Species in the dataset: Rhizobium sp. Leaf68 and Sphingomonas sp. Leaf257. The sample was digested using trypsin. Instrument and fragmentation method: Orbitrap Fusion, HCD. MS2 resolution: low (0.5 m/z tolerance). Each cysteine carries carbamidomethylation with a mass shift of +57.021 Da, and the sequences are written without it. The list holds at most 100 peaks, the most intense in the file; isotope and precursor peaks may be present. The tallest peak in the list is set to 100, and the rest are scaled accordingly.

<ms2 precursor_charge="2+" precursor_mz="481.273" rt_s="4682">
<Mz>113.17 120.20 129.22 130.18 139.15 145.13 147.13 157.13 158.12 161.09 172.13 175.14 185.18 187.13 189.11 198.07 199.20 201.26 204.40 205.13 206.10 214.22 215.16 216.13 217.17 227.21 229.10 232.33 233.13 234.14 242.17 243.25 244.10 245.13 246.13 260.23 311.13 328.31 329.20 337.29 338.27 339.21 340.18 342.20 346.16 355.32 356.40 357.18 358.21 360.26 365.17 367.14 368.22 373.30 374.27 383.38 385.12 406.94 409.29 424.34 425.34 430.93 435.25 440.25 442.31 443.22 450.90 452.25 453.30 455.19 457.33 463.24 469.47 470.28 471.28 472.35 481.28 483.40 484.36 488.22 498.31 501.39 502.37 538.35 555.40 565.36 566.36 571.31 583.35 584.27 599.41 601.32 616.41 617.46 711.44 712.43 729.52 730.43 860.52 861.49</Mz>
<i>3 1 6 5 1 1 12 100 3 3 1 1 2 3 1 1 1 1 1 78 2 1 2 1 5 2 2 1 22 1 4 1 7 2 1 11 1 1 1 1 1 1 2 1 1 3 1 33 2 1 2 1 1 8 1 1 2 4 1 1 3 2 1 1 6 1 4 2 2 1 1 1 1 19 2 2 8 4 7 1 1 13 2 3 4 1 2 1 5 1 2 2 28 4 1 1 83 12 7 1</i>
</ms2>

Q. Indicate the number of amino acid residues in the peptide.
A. The peptide is 8 residues long.

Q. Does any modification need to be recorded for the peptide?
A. Negative.

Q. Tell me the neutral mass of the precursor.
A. Applying (m/z − 1.00728) × 2 yields 960.531 Da.

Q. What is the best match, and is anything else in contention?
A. TMLDQLLK [almost certain, 99%]

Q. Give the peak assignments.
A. y1-H2O (129.22) | y1 (147.13) | a2 (205.13) | b2 (233.13) | y2-H2O (242.17) | y2 (260.23) | y3-H2O (355.32) | y3 (373.30) | y3 iso1 (374.27) | y4-H2O (483.40) | y4-NH3 (484.36) | y4 (501.39) | y4 iso1 (502.37) | y5 (616.41) | y5 iso1 (617.46) | y6 (729.52) | y6 iso1 (730.43) | y7 (860.52) | y7 iso1 (861.49)

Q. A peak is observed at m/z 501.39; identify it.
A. The ion y4 gives the peak at m/z 501.39; it corresponds to the last 4 residues (QLLK), charge 1+.

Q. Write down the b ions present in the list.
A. b2.

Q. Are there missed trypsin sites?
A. The peptide contains none.

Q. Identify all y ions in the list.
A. y1, y2, y3, y4, y5, y6 and y7.